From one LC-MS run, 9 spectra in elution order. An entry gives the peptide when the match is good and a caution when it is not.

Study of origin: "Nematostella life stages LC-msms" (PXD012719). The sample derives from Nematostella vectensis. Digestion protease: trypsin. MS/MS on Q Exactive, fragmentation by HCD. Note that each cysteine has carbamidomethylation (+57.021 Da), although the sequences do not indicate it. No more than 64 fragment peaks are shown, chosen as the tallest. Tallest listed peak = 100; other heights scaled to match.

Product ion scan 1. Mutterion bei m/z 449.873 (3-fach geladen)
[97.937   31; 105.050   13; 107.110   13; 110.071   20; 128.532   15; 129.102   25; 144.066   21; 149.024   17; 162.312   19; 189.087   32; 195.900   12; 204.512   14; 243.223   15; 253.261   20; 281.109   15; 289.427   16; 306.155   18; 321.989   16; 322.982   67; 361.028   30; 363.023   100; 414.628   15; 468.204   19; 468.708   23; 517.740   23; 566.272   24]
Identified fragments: none
Best match: no confident match
Neutral mass: 1346.597 Da

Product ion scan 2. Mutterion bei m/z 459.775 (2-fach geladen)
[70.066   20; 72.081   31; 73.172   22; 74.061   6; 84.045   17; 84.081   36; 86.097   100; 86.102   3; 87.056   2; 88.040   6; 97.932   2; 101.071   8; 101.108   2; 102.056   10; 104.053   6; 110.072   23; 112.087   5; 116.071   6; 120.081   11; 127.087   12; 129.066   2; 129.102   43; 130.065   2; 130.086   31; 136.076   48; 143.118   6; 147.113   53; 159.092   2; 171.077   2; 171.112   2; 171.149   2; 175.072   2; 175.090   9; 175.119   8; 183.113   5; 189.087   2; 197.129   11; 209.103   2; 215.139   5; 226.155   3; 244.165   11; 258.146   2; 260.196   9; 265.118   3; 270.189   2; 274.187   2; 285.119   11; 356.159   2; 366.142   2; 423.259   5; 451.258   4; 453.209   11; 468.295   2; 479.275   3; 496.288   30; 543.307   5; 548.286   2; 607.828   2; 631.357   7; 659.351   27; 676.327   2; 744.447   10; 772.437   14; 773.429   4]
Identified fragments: 147.113: y1 +K, 260.196: y2 +L, 423.259: y3 +Y, 270.189: b2 +RL, 496.288: b4 +PE, 659.351: b5 +Y, 772.437: b6 +L, 129.102: y1-H2O, 130.086: y1-NH3, 468.295: a4, 631.357: a5, 451.258: precursor-NH3++, 70.066: immonium P, 84.045: immonium E-H2O, 84.081: immonium K-NH3, 86.097: immonium L/I, 101.108: immonium K, 102.056: immonium E, 112.087: immonium R-NH3, 136.076: immonium Y
Best match: RLPEYLK (prob. 0.35)
Neutral mass: 917.535 Da

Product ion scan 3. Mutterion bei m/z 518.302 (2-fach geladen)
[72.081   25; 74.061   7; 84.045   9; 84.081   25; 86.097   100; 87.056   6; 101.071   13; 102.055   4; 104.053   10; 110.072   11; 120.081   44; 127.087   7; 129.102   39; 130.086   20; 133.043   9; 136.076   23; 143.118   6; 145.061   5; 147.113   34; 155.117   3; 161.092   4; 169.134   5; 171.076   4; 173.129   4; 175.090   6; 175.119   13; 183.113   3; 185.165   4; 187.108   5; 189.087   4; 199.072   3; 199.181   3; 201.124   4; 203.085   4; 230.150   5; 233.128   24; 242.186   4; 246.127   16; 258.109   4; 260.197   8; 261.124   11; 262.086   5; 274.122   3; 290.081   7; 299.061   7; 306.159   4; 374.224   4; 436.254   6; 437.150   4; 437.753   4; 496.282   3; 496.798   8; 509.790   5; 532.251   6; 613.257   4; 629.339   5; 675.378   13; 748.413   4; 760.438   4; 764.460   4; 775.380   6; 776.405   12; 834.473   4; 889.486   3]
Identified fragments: 147.113: y1 +K, 260.197: y2 +I, 242.186: b2 +KI, 629.339: b5 +HSY, 776.405: b6 +F, 889.486: b7 +I, 129.102: y1-H2O, 130.086: y1-NH3, 748.413: a6, 509.790: precursor-NH3++, 84.081: immonium K-NH3, 86.097: immonium L/I, 110.072: immonium H, 120.081: immonium F, 136.076: immonium Y
Best match: KIHSYFIK (prob. 0.30)
Neutral mass: 1034.589 Da

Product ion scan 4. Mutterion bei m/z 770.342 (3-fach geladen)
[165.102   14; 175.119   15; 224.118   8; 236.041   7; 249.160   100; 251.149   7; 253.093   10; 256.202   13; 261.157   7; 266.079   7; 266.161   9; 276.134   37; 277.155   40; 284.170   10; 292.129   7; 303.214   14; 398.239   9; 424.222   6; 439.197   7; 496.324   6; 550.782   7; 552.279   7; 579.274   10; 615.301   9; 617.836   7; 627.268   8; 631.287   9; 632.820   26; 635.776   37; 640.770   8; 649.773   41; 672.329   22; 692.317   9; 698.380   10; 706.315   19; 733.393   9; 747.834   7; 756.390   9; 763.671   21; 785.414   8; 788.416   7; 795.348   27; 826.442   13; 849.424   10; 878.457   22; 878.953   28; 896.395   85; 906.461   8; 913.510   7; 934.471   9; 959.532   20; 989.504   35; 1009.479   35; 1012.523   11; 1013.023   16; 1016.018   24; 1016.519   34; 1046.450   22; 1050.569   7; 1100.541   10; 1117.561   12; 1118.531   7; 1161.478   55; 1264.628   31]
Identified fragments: none
Best match: unidentified
Neutral mass: 2308.004 Da

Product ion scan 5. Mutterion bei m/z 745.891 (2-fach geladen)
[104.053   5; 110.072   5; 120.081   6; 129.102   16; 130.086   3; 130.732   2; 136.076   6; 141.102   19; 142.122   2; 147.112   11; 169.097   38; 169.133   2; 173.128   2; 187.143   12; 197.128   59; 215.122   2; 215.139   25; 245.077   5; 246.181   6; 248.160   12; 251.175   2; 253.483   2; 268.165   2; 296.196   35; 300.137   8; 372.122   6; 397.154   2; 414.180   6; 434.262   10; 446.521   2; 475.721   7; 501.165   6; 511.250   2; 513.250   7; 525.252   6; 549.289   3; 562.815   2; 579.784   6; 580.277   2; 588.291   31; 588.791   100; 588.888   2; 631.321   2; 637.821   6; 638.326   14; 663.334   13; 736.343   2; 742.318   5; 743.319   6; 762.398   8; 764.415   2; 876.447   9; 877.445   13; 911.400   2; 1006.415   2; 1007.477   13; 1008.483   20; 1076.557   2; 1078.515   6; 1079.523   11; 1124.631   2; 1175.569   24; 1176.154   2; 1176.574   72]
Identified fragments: none
Best match: unassigned
Neutral mass: 1489.767 Da

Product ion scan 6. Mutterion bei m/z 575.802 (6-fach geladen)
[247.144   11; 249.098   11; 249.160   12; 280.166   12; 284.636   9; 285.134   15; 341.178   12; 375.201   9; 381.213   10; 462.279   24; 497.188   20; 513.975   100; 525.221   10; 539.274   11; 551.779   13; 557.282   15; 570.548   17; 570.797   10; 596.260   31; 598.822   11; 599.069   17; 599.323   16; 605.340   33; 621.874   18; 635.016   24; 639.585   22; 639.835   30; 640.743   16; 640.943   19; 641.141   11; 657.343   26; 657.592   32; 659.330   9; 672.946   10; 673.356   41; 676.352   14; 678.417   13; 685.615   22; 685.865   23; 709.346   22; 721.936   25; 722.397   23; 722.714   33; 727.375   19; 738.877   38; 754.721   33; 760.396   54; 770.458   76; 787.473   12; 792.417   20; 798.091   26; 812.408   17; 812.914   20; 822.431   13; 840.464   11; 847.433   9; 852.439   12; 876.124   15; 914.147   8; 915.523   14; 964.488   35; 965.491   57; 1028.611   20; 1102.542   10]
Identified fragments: none
Best match: none found
Neutral mass: 3448.768 Da

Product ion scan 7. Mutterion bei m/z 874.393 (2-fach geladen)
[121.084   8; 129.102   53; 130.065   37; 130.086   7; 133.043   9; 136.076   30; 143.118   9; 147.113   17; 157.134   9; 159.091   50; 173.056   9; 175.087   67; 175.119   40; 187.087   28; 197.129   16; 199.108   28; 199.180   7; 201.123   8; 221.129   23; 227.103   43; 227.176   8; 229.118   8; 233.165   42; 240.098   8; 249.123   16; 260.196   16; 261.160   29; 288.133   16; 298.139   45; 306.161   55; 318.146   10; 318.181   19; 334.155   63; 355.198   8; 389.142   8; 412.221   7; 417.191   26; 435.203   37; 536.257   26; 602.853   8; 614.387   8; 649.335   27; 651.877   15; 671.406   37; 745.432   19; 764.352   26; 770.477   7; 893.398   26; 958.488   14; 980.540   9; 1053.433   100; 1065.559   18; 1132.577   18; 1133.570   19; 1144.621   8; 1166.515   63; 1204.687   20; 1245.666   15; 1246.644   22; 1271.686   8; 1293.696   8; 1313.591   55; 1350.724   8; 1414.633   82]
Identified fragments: none
Best match: no peptide assigned
Neutral mass: 1746.771 Da

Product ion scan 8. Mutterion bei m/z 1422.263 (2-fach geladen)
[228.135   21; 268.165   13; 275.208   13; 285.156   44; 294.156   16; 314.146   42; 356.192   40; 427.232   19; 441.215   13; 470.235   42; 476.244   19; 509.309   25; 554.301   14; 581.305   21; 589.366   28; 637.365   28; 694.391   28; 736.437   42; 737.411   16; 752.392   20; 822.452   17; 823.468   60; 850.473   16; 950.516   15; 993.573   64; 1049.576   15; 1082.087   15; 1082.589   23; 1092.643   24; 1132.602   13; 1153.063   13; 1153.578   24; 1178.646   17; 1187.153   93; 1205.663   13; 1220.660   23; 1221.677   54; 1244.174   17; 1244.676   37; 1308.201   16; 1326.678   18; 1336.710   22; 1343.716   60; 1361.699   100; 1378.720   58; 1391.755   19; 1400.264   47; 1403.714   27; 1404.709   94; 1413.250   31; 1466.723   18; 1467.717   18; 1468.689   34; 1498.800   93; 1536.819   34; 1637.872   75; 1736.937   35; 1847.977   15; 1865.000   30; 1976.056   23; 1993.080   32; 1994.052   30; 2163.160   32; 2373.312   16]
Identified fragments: none
Best match: not identified
Neutral mass: 2842.511 Da

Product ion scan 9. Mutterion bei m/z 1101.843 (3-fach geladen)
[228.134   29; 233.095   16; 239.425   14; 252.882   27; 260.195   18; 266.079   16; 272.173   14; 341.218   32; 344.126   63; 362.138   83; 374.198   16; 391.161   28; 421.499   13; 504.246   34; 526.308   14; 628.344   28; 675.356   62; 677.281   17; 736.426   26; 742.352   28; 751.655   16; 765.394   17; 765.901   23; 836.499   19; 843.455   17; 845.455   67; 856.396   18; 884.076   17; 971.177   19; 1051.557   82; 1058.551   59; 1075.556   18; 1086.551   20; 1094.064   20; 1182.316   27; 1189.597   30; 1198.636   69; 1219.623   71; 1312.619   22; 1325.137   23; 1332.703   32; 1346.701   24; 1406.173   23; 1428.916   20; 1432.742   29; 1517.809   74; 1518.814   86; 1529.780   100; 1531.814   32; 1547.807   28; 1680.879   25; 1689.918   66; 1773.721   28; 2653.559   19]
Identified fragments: none
Best match: unknown
Neutral mass: 3302.507 Da